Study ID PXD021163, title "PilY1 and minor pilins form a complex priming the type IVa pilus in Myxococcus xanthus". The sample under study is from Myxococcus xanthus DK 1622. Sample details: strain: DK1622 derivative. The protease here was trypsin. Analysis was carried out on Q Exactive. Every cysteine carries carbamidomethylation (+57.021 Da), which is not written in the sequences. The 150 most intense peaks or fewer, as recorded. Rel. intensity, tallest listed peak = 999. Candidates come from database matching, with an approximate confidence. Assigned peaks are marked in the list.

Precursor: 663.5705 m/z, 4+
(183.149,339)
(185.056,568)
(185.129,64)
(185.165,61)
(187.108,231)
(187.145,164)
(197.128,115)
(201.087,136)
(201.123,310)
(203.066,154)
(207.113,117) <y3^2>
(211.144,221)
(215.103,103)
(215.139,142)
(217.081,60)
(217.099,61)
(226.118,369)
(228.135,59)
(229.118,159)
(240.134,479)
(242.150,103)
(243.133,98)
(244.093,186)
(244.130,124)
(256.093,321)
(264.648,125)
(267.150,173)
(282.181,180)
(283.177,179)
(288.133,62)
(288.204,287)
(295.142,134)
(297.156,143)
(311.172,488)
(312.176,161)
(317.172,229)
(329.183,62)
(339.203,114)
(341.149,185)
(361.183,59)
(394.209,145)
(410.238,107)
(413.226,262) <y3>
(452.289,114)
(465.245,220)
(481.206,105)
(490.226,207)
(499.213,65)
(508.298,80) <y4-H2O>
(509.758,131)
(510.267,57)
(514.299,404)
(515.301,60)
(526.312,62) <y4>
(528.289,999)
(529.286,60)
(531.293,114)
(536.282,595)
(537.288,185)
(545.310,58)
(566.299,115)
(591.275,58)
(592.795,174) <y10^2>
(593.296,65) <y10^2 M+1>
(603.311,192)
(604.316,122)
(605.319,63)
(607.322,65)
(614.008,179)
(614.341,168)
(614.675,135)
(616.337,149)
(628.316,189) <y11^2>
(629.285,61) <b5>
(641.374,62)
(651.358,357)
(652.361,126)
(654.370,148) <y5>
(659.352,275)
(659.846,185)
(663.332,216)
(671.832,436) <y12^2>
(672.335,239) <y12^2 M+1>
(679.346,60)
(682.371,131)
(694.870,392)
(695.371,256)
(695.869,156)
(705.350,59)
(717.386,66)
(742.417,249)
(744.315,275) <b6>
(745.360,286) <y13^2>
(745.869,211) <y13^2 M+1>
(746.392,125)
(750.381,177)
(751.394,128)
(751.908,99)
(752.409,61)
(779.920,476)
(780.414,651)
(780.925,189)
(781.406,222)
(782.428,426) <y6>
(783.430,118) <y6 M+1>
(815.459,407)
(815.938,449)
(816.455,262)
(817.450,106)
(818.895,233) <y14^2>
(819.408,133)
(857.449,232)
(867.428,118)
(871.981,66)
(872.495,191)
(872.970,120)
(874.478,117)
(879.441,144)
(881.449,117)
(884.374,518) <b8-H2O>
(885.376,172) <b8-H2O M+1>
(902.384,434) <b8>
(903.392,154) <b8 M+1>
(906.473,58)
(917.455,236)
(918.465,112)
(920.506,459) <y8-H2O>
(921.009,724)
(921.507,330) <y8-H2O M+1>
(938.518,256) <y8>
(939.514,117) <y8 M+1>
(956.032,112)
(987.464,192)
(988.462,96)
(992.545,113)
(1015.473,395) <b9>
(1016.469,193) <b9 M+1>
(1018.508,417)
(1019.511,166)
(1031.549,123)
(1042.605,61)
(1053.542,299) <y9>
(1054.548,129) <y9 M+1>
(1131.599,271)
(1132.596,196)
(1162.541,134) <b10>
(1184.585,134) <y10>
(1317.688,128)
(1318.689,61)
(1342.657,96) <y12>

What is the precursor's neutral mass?
2650.253 Da; that is (m/z − 1.00728) times 4.

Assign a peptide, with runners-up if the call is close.
VREEDDASLFFSAMDGVQQLTHR
Conf.: 99%
Further peaks fit a co-eluting peptide: DSAPGAPAAAPLAGLASVITHEHPELR, 4+, precursor 662.85. Ions: b2 203.07 | y2 288.20 | b6 499.21 | y4 514.30 | y5 651.36 | y7 917.46 | y8 1018.51 | b12 1019.51 | y9 1131.60 | y11 1317.69